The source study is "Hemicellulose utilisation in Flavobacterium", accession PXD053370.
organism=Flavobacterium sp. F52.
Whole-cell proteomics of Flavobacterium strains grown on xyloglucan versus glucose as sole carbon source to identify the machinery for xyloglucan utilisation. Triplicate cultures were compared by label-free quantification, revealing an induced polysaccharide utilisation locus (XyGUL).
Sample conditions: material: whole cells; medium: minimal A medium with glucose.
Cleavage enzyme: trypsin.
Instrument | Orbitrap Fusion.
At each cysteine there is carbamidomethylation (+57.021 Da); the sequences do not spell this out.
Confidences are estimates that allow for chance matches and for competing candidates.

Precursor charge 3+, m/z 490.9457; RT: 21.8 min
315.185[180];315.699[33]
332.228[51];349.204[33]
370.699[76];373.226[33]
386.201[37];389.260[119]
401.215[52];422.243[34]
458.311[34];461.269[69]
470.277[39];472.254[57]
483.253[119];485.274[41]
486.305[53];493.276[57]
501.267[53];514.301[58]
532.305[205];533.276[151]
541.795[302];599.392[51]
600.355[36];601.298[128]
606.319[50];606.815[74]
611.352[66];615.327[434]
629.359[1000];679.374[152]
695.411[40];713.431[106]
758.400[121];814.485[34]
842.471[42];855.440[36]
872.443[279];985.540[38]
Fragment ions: y6++ = 315.185, y3+ = 332.228, y7-H2O++ = 370.699, internal-AEGK = 386.201, a4+ = 458.311, y4+ = 461.269, internal-FPIN = 472.254, internal-PAEGK = 483.253, precursor-NH3+++ = 485.274, b4+ = 486.305, y5-H2O+ = 514.301, y5+ = 532.305, y10-NH3++ = 533.276, y10++ = 541.795, b5+ = 599.392, y11-H2O++ = 606.319, y11-NH3++ = 606.815, y6-H2O+ = 611.352, y11++ = 615.327, y6+ = 629.359, y12++ = 679.374, b6-H2O+ = 695.411, b6+ = 713.431, y7+ = 758.400, b7+ = 842.471, y8+ = 872.443, y9+ = 985.540
Putative peptide: IKFPINEPAEGKK
Probability: 99%
Lower-ranked matches: none in contention
Formula: C68H111N17O19 | Mass error: -6.1 ppm | Bonds covered: 10 of 12 | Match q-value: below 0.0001 | Observed mass: 1469.815 Da